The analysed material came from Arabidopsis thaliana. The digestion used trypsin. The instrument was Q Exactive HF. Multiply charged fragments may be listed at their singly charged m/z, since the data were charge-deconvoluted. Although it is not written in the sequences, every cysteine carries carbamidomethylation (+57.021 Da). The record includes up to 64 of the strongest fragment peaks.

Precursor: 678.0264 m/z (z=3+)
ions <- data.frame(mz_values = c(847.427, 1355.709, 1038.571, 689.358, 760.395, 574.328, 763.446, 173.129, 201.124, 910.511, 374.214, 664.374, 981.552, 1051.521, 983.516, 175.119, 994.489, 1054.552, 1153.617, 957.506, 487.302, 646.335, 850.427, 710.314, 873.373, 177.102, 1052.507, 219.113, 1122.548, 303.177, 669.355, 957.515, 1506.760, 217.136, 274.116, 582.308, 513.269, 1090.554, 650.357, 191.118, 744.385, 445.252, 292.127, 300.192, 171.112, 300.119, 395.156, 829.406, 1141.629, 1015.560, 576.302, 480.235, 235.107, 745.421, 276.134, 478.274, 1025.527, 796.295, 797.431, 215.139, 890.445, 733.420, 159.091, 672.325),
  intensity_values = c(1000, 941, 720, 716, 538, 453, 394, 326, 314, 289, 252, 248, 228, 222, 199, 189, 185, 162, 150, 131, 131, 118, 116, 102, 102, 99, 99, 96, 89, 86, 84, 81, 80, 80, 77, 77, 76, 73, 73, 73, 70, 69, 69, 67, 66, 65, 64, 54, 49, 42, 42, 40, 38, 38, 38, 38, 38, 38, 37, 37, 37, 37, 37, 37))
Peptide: IGAVHSVVFAGFSADSLAQR
Chance of being right: 99%
Modifications: none; Error: +1.8 ppm; Neutral mass: 2031.057 Da; Stretches of unproven order: I1-G2, A3-H5, S6-V7
Explained peaks: {"847.427": "y8", "1038.571": "b11", "689.358": "y6", "760.395": "y7", "574.328": "y5", "763.446": "b8", "173.129": "internal-SL-CO", "201.124": "internal-SL", "910.511": "b9", "374.214": "y3", "664.374": "b7", "981.552": "b10", "1051.521": "y10", "175.119": "y1", "994.489": "y9", "487.302": "y4", "219.113": "internal-FA", "1122.548": "y11", "303.177": "y2", "274.116": "internal-GFS-H2O", "191.118": "internal-FA-CO", "292.127": "internal-GFS", "171.112": "b2", "829.406": "y8-H2O", "235.107": "internal-FS", "276.134": "internal-FAG", "478.274": "b5", "672.325": "y6-NH3"}